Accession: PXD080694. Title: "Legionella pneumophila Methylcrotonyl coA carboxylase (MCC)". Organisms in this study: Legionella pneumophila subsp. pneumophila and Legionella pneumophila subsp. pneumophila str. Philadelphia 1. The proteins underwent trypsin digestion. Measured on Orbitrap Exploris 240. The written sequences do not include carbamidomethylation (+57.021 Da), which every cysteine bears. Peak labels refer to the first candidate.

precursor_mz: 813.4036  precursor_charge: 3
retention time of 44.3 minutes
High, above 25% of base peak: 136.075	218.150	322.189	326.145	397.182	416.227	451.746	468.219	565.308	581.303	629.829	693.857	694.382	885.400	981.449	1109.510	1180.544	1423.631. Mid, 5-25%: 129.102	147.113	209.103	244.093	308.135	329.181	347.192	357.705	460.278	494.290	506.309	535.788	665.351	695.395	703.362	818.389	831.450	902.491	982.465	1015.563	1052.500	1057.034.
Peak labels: 147.11 [y1 +K], 218.15 [y2 +A], 347.19 [y3 +E], 460.28 [y4 +I], 703.36 [y6 +NE], 818.39 [y7 +D], 981.45 [y8 +Y], 1052.50 [y9 +A], 1109.51 [y10 +G], 1180.54 [y11 +A], 1423.63 [y13 +NE], 1057.03 [y20++], 326.15 [b3 +STH], 397.18 [b4 +A], 468.22 [b5 +A], 581.30 [b6 +L], 694.38 [b7 +L], 831.45 [b8 +H], 416.23 [b8++], 902.49 [b9 +A], 451.75 [b9++], 1015.56 [b10 +I], 565.31 [b11++ +N], 629.83 [b12++ +E], 665.35 [b13++ +A], 693.86 [b14++ +G], 129.10 [y1-H2O], 329.18 [y3-H2O], 308.14 [b3-H2O], 209.10 [int HA], 244.09 [int NE], 322.19 [int LHA], 136.08 [immonium Y]
Putative IDs:
1. STHAALLHAINEAGAYDNEIEAK	confident, 99%
Mods: none
Error: +0.7 ppm
Share of listed intensity explained: 88%
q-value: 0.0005
Measured neutral mass: 2437.189 Da
Stretches of unproven order: S1-H3, N18-E19